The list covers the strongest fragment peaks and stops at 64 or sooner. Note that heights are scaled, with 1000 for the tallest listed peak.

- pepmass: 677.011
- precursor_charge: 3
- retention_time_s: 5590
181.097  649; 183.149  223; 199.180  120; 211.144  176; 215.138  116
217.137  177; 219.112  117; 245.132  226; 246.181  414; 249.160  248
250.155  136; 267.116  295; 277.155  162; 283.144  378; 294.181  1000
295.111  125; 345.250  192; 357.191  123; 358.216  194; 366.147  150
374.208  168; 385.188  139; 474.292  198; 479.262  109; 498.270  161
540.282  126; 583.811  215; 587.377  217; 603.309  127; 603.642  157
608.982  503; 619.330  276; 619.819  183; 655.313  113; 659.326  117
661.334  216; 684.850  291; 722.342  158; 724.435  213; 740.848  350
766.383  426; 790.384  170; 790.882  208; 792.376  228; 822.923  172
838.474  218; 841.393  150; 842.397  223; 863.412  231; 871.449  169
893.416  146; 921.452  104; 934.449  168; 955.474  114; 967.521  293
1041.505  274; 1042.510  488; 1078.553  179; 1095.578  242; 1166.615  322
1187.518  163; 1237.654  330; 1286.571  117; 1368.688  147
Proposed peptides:
1. GFT[Dehydrated]PLYMAAQENHLEVVK [85%]
PTMs: dehydration on T3
Chemical formula: C93H141N23O26S
Intensity explained: 53%
Bonds covered: 15 of 17
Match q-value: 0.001
Residues the ladder does not order: G1-F2, V17-K18
Identified fragments: y2 246.181 | y3 345.250 | y4 474.292 | y5 587.377 | y6 724.435 | y7 838.474 | y8 967.521 | y9 1095.578 | y10 1166.615 | y10++ 583.811 | y11 1237.654 | y11++ 619.330 | y12 1368.688 | y12++ 684.850 | y13++ 766.383 | y14++ 822.923 | y15++ 871.449 | y16+++ 608.982 | b4 385.188 | b5 498.270 | b6 661.334 | b7 792.376 | b8 863.412 | b9 934.449 | y9-NH3 1078.553 | a4 357.191 | int(T[Dehydrated]PL) 294.181 | int(YMA) 366.147 | int(PLY) 374.208 | int(HLEV) 479.262

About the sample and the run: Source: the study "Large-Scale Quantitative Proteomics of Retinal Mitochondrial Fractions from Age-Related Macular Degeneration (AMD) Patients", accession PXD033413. Species sampled: Homo sapiens. Recorded for this sample: material: retinal pigment epithelium, organelle-enriched fraction; clinical group: early AMD (Minnesota Grading System stage 2). Proteins were proteolysed with trypsin. Instrument = Orbitrap Fusion Lumos.